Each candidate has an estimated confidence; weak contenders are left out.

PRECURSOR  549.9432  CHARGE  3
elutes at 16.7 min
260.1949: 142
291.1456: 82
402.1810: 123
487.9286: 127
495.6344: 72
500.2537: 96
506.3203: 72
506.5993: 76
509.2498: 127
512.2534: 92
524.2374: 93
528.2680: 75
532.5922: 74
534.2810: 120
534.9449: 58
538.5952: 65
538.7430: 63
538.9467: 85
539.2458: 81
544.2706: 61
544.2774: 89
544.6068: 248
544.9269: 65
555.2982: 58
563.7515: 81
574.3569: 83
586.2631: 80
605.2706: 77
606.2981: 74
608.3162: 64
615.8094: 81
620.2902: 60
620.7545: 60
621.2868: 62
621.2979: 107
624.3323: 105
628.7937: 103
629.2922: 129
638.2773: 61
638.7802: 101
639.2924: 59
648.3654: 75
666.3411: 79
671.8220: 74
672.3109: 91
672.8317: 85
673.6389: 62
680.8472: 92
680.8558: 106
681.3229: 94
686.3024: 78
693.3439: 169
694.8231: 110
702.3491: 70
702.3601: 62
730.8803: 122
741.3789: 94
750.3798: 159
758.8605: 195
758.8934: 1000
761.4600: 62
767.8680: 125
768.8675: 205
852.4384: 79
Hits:
* MGVNHEKYDNSLKI, probability 0.99
Modified residues: none | Chemical formula: C71H114N20O23S | Share of listed intensity explained: 35% | Bond coverage: 9 of 13 | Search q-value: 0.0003
Marked peaks: 260.1949 y2 | 402.1810 b4 | 509.2498 internal-NHEK | 539.2458 b5 | 544.2706 parent-NH3+++ | 555.2982 y9++ | 574.3569 y5 | 638.2773 b11++ | 680.8472 y11++ | 686.3024 b12-NH3++ | 694.8231 b12++ | 750.3798 y13-NH3++ | 758.8605 b13++ | 758.8934 y13++ | 852.4384 y7

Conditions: The sample comes from Mus musculus. Which protease was used? None; the peptides were measured undigested. Spectra were acquired on timsTOF HT.